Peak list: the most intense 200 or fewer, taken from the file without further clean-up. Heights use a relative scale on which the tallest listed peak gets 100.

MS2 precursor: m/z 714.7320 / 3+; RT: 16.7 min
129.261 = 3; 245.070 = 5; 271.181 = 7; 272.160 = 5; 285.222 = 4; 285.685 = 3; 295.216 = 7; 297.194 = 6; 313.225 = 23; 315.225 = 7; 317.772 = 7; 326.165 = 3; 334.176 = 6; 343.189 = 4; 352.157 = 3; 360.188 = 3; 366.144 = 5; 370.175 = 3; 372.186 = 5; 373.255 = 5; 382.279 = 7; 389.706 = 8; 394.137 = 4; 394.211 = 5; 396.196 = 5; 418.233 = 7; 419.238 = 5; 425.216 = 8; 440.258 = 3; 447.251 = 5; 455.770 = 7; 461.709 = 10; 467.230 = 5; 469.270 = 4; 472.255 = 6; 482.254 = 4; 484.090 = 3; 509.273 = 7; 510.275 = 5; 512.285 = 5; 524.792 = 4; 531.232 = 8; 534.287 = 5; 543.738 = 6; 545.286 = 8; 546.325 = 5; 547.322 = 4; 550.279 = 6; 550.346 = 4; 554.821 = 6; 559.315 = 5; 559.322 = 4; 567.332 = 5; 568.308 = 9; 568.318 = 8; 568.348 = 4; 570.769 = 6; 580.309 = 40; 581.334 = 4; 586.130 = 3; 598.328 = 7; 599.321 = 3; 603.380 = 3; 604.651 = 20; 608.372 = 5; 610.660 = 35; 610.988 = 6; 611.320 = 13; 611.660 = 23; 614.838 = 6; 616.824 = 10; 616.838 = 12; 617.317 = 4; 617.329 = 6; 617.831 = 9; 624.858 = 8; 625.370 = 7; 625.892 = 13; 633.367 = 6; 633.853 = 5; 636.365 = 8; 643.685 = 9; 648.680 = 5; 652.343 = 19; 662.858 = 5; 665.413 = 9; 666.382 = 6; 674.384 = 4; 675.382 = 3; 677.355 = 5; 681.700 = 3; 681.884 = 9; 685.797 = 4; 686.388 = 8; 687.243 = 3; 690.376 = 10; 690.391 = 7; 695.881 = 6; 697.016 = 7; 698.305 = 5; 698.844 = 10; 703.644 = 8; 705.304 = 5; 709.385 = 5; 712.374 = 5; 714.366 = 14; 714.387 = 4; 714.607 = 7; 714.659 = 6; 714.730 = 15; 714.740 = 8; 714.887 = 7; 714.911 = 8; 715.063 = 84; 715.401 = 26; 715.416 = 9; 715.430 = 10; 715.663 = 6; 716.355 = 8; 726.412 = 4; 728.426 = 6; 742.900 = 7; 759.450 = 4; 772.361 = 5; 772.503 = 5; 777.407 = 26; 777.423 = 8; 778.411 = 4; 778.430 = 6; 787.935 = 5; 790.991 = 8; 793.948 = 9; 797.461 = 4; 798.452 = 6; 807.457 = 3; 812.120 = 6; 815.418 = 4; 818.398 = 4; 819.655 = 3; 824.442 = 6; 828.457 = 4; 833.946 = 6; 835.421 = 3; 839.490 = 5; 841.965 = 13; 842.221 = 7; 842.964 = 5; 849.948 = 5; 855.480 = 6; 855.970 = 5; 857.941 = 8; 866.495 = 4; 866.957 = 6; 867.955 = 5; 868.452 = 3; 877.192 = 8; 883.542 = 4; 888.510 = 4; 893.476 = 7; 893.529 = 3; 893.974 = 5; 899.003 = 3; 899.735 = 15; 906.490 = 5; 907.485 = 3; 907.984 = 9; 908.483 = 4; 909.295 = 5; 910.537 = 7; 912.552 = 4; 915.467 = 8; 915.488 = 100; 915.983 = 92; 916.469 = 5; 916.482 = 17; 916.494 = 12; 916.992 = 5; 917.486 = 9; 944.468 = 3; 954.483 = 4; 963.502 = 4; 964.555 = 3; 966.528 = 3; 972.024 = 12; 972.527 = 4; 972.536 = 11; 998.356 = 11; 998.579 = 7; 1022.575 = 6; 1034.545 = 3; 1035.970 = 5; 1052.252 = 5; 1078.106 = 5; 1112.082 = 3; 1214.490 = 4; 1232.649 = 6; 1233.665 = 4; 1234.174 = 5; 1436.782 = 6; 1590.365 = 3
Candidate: AKIPGTGTLAPTASVSGSKAKAE
Confidence in the match: 99%
Next best: none close
PTMs: none; Calculated mass: 2141.1692 Da; Precursor error: +2.3 ppm; Intensity explained: 34%; Bond coverage: 17 of 22; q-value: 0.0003; Protein: Reticulon-2 (Rtn2, O70622); Position in protein: 449-471; Species: Mus musculus
Peaks accounted for: 272.160 internal GTL; 295.216 b3-H2O; 313.225 b3; 360.188 internal SGSK; 418.233 y4; 447.251 b10-NH3++; 455.770 b10++; 482.254 y10++; 509.273 y11-NH3++; 546.325 y5; 550.346 b6-H2O; 554.821 b12++; 568.308 y12++; 568.348 b6; 581.334 b13-H2O++; 610.660 y20+++; 616.824 y13++; 617.329 y13++ 13C; 617.831 y13++ 13C2; 624.858 b14-H2O++; 625.370 b7; 633.367 y6; 633.853 b14++; 652.343 y14++; 674.384 b15-H2O++; 690.376 y7; 709.385 b8-NH3; 714.730 p+++; 726.412 b8; 777.407 y8; 778.411 y8 13C; 787.935 y17++; 839.490 b9; 857.941 y19-H2O++; 866.957 y19++; 906.490 y20-H2O++; 910.537 b10; 915.488 y20++; 915.983 y20++ 13C; 916.482 y20++ 13C2; 916.992 y20++ 13C3; 963.502 y10; 972.024 y21++; 972.527 y21++ 13C; 1034.545 y11; 1232.649 y13

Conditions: The origin of the sample is Mus musculus. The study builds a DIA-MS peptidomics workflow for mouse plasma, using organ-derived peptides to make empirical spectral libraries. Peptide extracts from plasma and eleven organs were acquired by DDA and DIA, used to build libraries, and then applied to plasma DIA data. Sample conditions: material: muscle; extract: endogenous peptide extract. Take into account that no protease digestion was applied to these peptides. Data acquired on timsTOF HT.